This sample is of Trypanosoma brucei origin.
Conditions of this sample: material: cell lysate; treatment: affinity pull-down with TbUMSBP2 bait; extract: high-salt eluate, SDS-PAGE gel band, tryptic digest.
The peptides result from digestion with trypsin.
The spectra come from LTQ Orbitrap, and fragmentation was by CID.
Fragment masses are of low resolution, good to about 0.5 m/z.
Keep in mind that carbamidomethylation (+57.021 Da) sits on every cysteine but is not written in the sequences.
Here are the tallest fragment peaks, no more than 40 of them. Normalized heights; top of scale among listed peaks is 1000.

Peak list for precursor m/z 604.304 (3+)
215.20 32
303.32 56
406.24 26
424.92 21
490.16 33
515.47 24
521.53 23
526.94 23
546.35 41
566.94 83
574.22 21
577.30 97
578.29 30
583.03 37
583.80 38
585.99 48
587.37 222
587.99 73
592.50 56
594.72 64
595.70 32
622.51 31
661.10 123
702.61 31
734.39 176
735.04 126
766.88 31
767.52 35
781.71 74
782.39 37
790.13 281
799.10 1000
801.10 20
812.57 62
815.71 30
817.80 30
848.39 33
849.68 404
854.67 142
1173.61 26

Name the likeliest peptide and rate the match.
ITEFM(+15.99)PLDTVTEDKR
Reliability: firm, 99%

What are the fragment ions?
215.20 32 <b2>
303.32 56 <y2>
406.24 26 <?>
424.92 21 <?>
490.16 33 <?>
515.47 24 <?>
521.53 23 <?>
526.94 23 <?>
546.35 41 <?>
566.94 83 <y14+++>
574.22 21 <?>
577.30 97 <?>
578.29 30 <?>
583.03 37 <?>
583.80 38 <?>
585.99 48 <?>
587.37 222 <y10++>
587.99 73 <?>
592.50 56 <?>
594.72 64 <?>
595.70 32 <?>
622.51 31 <?>
661.10 123 <y11++>
702.61 31 <?>
734.39 176 <y12++>
735.04 126 <?>
766.88 31 <?>
767.52 35 <?>
781.71 74 <?>
782.39 37 <?>
790.13 281 <y13-H2O++>
799.10 1000 <y13++>
801.10 20 <?>
812.57 62 <?>
815.71 30 <?>
817.80 30 <?>
848.39 33 <?>
849.68 404 <y14++>
854.67 142 <?>
1173.61 26 <y10>

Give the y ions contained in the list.
y2, y10, y11, y12, y13 and y14.

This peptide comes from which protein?
Replication protein A subunit (Tb11.01.0870, Q384B5), residues 427 to 441.

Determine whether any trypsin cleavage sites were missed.
Missed after K14; count 1.